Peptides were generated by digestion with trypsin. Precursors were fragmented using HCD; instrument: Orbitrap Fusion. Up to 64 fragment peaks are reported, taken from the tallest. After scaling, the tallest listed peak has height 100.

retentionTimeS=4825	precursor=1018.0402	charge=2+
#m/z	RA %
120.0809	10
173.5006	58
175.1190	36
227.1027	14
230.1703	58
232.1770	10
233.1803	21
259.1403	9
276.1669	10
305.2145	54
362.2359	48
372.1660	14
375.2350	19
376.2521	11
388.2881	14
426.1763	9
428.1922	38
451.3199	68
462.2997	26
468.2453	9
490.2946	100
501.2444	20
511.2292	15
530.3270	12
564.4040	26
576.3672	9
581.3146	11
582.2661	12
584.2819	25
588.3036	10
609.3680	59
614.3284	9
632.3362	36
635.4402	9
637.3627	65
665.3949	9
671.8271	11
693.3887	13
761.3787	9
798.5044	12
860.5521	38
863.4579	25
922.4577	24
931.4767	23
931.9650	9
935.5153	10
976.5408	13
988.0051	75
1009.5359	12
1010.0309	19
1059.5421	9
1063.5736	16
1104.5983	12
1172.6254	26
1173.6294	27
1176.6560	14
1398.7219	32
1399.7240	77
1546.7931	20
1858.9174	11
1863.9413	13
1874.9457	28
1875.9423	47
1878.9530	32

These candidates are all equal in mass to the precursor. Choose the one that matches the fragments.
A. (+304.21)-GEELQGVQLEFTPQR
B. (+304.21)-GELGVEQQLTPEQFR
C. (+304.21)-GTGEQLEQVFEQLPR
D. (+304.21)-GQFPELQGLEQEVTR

D
Matched b and y ions: 2 for A, 2 for B, 2 for C and 15 for D.

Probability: 0.99
Ion assignments: 120.08 (imm(F)); 175.12 (y1); 259.14 (y2-NH3); 276.17 (y2); 305.21 (tag ion); 362.24 (b1); 375.24 (y3); 462.30 (a2); 468.25 (PELQ internal); 490.29 (b2); 609.37 (a3); 614.33 (y5-H2O); 632.34 (y5); 637.36 (b3); 761.38 (y6); 863.46 (b5); 931.48 (y8); 976.54 (b6); 1009.54 (parent-NH3 2+); 1010.03 (parent-NH3 2+ M+1); 1059.54 (y9); 1104.60 (b7); 1172.63 (y10); 1173.63 (y10 M+1); 1398.72 (y12)